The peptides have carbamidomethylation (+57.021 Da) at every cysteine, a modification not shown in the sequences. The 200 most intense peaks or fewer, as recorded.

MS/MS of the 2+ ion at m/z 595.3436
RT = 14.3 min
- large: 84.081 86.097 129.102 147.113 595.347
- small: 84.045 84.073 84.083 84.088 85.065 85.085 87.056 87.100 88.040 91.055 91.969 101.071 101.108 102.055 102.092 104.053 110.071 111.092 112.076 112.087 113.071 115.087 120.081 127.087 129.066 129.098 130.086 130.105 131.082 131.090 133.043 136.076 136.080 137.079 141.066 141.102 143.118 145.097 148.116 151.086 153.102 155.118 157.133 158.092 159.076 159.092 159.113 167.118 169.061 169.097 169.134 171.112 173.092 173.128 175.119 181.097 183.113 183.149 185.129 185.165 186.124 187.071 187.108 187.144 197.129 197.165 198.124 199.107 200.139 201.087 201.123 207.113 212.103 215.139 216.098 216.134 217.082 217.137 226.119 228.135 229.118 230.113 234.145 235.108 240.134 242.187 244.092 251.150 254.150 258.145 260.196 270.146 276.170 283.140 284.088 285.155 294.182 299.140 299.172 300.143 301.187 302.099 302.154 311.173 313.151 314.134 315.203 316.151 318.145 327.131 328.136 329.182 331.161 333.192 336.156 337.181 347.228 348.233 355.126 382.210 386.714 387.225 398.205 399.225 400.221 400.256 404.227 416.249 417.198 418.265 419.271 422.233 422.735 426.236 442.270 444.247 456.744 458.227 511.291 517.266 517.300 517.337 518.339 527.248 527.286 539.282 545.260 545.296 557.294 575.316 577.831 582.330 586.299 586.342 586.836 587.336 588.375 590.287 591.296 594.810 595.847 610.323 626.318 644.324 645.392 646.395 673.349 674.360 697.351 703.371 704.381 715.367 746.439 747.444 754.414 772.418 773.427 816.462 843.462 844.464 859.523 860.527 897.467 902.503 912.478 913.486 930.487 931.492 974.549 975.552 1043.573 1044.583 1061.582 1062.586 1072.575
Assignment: KSDLTGAVASIK
Confidence: 0.99
Modified residues: none
Chemical formula: C51H92N14O18
Explained intensity: 70%
Cleavages seen: 11 of 11
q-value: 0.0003
Peak identities: 147.113 [y(1)] | 260.196 [y(2)] | 347.228 [y(3)] | 418.265 [y(4)] | 517.337 [y(5)] | 588.375 [y(6)] | 645.392 [y(7)] | 746.439 [y(8)] | 859.523 [y(9)] | 974.549 [y(10)] | 1061.582 [y(11)] | 216.134 [b(2)] | 331.161 [b(3)] | 444.247 [b(4)] | 545.296 [b(5)] | 673.349 [b(7)] | 337.181 [b(7)^2+] | 772.418 [b(8)] | 386.714 [b(8)^2+] | 843.462 [b(9)] | 422.233 [b(9)^2+] | 930.487 [b(10)] | 1043.573 [b(11)] | 129.102 [y(1)-18] | 130.086 [y(1)-17] | 242.187 [y(2)-18] | 400.256 [y(4)-18] | 198.124 [b(2)-18] | 199.107 [b(2)-17] | 313.151 [b(3)-18] | 314.134 [b(3)-17] | 426.236 [b(4)-18] | 527.286 [b(5)-18] | 754.414 [b(8)-18] | 912.478 [b(10)-18] | 456.744 [b(10)-18^2+] | 101.108 [a(1)] | 416.249 [a(4)] | 517.300 [a(5)] | 586.342 [precursor-18^2+] | 101.071 [int GA-28] | 129.066 [int GA] | 131.082 [int TG-28] | 141.066 [int TG-18] | 143.118 [int AV-28] | 159.076 [int TG] | 171.112 [int AV] | 173.128 [int SI-28] | 183.113 [int SI-18] | 187.144 [int LT-28] | 197.129 [int LT-18] | 201.123 [int SI] | 212.103 [int TGA-18] | 215.139 [int LT] | 228.135 [int GAV] | 229.118 [int DL] | 230.113 [int TGA] | 240.134 [int VAS-18] | 258.145 [int VAS] | 299.172 [int GAVA] | 316.151 [int SDL] | 329.182 [int TGAV] | 417.198 [int SDLT] | 84.081 [imm(K-17)] | 86.097 [imm(L/I)] | 88.040 [imm(D)] | 87.100 [imm(L/I) isotope] | 130.105 [y(1)-18 isotope] | 131.090 [y(1)-17 isotope] | 148.116 [y(1) isotope] | 217.137 [b(2) isotope] | 348.233 [y(3) isotope] | 419.271 [y(4) isotope] | 422.735 [b(9)^2+ isotope] | 518.339 [y(5) isotope] | 646.395 [y(7) isotope] | 747.444 [y(8) isotope] | 773.427 [b(8) isotope] | 844.464 [b(9) isotope] | 860.527 [y(9) isotope] | 913.486 [b(10)-18 isotope] | 931.492 [b(10) isotope] | 975.552 [y(10) isotope] | 1044.583 [b(11) isotope] | 1062.586 [y(11) isotope]

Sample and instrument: Proteins were proteolysed with trypsin. The spectra come from Q Exactive, and fragmentation was by HCD.